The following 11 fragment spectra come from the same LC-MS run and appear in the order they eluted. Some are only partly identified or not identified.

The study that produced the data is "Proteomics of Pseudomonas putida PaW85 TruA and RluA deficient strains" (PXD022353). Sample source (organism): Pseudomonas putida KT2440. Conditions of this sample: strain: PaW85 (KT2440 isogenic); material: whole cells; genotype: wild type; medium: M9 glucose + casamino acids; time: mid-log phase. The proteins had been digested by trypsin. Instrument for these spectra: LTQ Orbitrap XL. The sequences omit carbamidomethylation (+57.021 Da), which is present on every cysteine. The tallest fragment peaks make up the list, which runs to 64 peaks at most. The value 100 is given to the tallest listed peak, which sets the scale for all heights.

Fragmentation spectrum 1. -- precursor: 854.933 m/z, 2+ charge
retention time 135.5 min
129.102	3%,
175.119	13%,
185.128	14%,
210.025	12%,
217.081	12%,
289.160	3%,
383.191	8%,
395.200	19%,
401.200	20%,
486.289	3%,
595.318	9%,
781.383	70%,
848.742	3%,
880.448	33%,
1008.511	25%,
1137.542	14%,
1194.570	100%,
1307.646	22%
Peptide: LASELGEQVGETVGYR picked at isotope +1
Chance of being right: 0.99
Other contenders: none
Mods: none
Species: Pseudomonas putida
Peak labels:
175.119 y1
395.200 y3
595.318 y5
781.383 y7
880.448 y8
1008.511 y9
1137.542 y10
1194.570 y11
1307.646 y12
185.128 b2
401.200 b4
383.191 b4-H2O
217.081 internal-SE

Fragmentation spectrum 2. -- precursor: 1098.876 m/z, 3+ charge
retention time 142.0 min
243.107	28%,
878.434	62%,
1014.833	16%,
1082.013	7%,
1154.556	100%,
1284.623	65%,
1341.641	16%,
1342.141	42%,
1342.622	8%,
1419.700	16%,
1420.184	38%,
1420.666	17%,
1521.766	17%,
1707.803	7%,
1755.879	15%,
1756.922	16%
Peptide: GNALVGVNPYPPTMIGYNTHNQNPPRDLDK picked at isotope +2
Chance of being right: 0.45
Other contenders: GNALVGVN[Deamidated]PYPPTMIGYNTHNQNPPRDLDK picked at isotope +1 (0.15)
The 1 Da shift has two readings: isotope or deamidation.
Peak labels (best match):
1154.556 y20++
1284.623 y22++
1341.641 y23++
1419.700 y25++
243.107 b3
1342.141 y23++ M+1

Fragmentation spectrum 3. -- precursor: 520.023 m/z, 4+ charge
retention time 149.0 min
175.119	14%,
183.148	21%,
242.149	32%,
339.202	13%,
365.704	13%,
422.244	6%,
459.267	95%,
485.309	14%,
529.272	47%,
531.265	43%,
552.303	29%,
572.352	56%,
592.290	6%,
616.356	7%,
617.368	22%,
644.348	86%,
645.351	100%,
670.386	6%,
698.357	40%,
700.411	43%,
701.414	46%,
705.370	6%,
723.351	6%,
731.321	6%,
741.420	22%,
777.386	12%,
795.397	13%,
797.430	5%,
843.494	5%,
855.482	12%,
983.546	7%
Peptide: HTIQLHIPYLQDSPQER picked at isotope +2
Chance of being right: 0.90
Other contenders: none
Mods: none
Species: Pseudomonas putida
Peak labels:
175.119 y1
529.272 y4
365.704 b6++
422.244 b7++
552.303 b9++

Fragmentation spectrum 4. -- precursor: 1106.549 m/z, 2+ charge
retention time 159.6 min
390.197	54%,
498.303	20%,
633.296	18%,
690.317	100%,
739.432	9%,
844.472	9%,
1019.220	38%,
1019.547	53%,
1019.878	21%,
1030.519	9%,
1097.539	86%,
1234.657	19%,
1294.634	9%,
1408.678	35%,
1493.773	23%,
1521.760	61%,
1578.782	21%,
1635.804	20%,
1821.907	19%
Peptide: RVLEAGAFGETYNIGGWNEK picked at isotope +1
Chance of being right: 0.90
Other contenders: none
Mods: none
Species: Pseudomonas putida
Peak labels:
390.197 y3
633.296 y5
690.317 y6
498.303 b4
844.472 b8
1030.519 b10
1294.634 b12
1408.678 b13
1521.760 b14
1578.782 b15
1635.804 b16
1493.773 a14
1097.539 parent-NH3++

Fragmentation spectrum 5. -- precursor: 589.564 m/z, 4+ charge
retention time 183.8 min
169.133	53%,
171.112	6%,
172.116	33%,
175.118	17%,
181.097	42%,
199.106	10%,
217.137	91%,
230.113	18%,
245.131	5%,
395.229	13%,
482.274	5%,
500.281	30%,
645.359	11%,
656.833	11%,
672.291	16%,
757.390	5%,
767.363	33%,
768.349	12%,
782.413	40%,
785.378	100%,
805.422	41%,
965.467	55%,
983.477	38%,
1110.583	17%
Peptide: MLGSNKLPSLAMTNIHEVLER picked at isotope +2
Chance of being right: 0.85
Other contenders: MLGSN[Deamidated]KLPSLAMTNIHEVLER picked at isotope +1 (0.05)
The 1 Da shift has two readings: isotope or deamidation.
Mods: none
Species: Pseudomonas putida
Peak labels (best match):
175.118 y1
645.359 y5
782.413 y6
1110.583 y9
656.833 y11++
805.422 y14++
245.131 b2
217.137 a2

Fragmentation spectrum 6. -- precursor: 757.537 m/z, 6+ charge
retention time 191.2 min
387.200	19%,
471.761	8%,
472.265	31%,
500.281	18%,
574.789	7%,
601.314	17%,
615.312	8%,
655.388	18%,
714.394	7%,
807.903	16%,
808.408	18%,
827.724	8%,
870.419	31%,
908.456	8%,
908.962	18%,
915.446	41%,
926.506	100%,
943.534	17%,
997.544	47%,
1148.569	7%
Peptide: FFGKDLQEEGEHLKVPHMGWNEVSQTIDHPLWHDIPDR picked at isotope +3
Chance of being right: 0.55
Other contenders: none
Peak labels:
387.200 y3
500.281 y4
615.312 y5
1148.569 y9
574.789 y9++
807.903 y13++
915.446 y15++
870.419 b22+++
808.408 y13++ M+1

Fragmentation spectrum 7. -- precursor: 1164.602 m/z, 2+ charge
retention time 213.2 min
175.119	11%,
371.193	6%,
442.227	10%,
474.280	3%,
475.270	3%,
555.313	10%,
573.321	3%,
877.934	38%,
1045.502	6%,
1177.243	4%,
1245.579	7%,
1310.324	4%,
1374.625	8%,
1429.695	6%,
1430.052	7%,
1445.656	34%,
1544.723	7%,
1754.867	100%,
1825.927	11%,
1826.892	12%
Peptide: LTSSLAPLVAEAEATHGELFDR picked at isotope +1
Chance of being right: 0.90
Other contenders: none
Mods: none
Species: Pseudomonas putida
Peak labels:
175.119 y1
1045.502 y9
1245.579 y11
1374.625 y12
1445.656 y13
1544.723 y14
1754.867 y16
877.934 y16++
573.321 b6
371.193 b4-H2O
555.313 b6-H2O

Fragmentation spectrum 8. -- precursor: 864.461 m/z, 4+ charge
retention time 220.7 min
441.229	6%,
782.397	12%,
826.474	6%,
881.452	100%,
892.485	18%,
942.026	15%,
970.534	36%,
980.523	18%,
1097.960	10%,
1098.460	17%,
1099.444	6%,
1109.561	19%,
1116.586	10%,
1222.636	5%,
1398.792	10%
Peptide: GTLAEKQPPHLIIDVNGVGYELEVPMTTLYR picked at isotope +1
Chance of being right: 0.85
Other contenders: none
Mods: none
Species: Pseudomonas putida
Peak labels:
881.452 y7
441.229 y7++
980.523 y8
1109.561 y9
1222.636 y10
1398.792 b13
892.485 b17++
942.026 b18++
970.534 b19++
1116.586 b21++

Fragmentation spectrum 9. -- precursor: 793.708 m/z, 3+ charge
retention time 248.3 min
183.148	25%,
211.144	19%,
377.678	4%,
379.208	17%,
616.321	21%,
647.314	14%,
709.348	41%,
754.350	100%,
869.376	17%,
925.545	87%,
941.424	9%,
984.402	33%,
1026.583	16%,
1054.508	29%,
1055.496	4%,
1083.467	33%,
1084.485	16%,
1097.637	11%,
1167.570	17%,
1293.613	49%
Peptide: GVVSTTDFFMPIVDDPYDFGR picked at isotope +1
Chance of being right: 0.90
Other contenders: none
Mods: none
Species: Pseudomonas putida
Peak labels:
379.208 y3
754.350 y6
377.678 y6++
869.376 y7
984.402 y8
1083.467 y9
1293.613 y11
647.314 y11++
183.148 internal-PI-CO
211.144 internal-PI

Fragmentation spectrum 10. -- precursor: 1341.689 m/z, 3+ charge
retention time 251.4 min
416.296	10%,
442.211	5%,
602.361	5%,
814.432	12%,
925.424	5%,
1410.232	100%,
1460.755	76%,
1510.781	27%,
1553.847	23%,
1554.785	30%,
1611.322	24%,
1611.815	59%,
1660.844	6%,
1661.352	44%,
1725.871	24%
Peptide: LSMAGLEVDSVTPAAGQFSGIVVGEILATEQHPDADKLR picked at isotope +1
Chance of being right: 0.60
Other contenders: none
Peak labels:
416.296 y3
602.361 y5
814.432 y7
1410.232 y27++
1460.755 y28++
1611.322 y31++
1660.844 y32++
442.211 b5-H2O
1611.815 y31++ M+1
1661.352 y32++ M+1

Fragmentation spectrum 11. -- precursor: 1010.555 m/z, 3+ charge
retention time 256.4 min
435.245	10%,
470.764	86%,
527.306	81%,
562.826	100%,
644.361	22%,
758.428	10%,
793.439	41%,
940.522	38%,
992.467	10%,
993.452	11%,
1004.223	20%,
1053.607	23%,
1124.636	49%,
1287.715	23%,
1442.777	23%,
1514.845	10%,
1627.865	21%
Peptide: RIEAVTGAAALAYLNAAEEQVKEAAQLVK picked at isotope +2
Chance of being right: 0.75
Other contenders: RIEAVTGAAALAYLNAAEEQLKEAANLVK picked at isotope +2 (0.15)
More than one sequence is compatible with the scan.
Peak labels (best match):
1442.777 y13
1627.865 y15
435.245 b9++
940.522 b10
470.764 b10++
1053.607 b11
527.306 b11++
1124.636 b12
562.826 b12++
1287.715 b13
644.361 b13++
1514.845 b15
793.439 b16++
1004.223 parent-NH3+++